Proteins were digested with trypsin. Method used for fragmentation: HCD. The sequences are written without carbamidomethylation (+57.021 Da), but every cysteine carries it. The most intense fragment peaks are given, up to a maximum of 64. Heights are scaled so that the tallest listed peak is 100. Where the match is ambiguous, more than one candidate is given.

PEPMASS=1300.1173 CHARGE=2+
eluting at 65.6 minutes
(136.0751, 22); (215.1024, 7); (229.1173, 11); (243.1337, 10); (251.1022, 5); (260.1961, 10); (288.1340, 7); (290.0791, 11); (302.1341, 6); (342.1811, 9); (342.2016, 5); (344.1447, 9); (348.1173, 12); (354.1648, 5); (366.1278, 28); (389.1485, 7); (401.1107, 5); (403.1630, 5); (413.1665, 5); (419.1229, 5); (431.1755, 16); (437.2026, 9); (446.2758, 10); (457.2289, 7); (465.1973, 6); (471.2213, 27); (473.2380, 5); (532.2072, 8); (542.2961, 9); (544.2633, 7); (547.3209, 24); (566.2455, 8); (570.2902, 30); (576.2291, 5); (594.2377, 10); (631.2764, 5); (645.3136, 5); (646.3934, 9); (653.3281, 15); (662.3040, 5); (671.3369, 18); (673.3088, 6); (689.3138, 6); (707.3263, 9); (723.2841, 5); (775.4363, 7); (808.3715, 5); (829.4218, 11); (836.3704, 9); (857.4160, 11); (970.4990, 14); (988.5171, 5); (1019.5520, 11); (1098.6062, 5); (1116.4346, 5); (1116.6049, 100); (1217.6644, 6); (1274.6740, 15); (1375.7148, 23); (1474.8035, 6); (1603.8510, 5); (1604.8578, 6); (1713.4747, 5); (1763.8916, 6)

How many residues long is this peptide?
Number of residues: 22.

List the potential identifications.
1) YSDVELECEVTGTPPFEVTWLK 99%

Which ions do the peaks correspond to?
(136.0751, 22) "immonium Y"; (215.1024, 7) "internal-DV"; (229.1173, 11) "internal-VE"; (243.1337, 10) "internal-EL"; (251.1022, 5) "b2"; (260.1961, 10) "y2"; (288.1340, 7) "internal-TW"; (290.0791, 11) "internal-EC"; (302.1341, 6) "internal-SDV"; (342.1811, 9) "internal-PPF"; (342.2016, 5) "internal-VEL"; (344.1447, 9) "internal-DVE"; (348.1173, 12) "b3-18"; (354.1648, 5) "n/a"; (366.1278, 28) "b3"; (389.1485, 7) "internal-CEV"; (401.1107, 5) "internal-ECE-18"; (403.1630, 5) "internal-LEC"; (413.1665, 5) "n/a"; (419.1229, 5) "internal-ECE"; (431.1755, 16) "internal-SDVE"; (437.2026, 9) "a4"; (446.2758, 10) "y3"; (457.2289, 7) "internal-DVEL"; (465.1973, 6) "b4"; (471.2213, 27) "internal-PPFE"; (473.2380, 5) "internal-PFEV"; (532.2072, 8) "internal-ELEC"; (542.2961, 9) "n/a"; (544.2633, 7) "n/a"; (547.3209, 24) "y4"; (566.2455, 8) "a5"; (570.2902, 30) "internal-PPFEV"; (576.2291, 5) "b5-18"; (594.2377, 10) "b5"; (631.2764, 5) "n/a"; (645.3136, 5) "n/a"; (646.3934, 9) "y5"; (653.3281, 15) "n/a"; (662.3040, 5) "n/a"; (671.3369, 18) "internal-PPFEVT"; (673.3088, 6) "n/a"; (689.3138, 6) "b6-18"; (707.3263, 9) "b6"; (723.2841, 5) "n/a"; (775.4363, 7) "y6"; (808.3715, 5) "a7"; (829.4218, 11) "n/a"; (836.3704, 9) "b7"; (857.4160, 11) "n/a"; (970.4990, 14) "n/a"; (988.5171, 5) "n/a"; (1019.5520, 11) "y8"; (1098.6062, 5) "y9-18"; (1116.4346, 5) "n/a"; (1116.6049, 100) "y9"; (1217.6644, 6) "y10"; (1274.6740, 15) "y11"; (1375.7148, 23) "y12"; (1474.8035, 6) "y13"; (1603.8510, 5) "y14"; (1604.8578, 6) "y14 iso1"; (1713.4747, 5) "n/a"; (1763.8916, 6) "y15"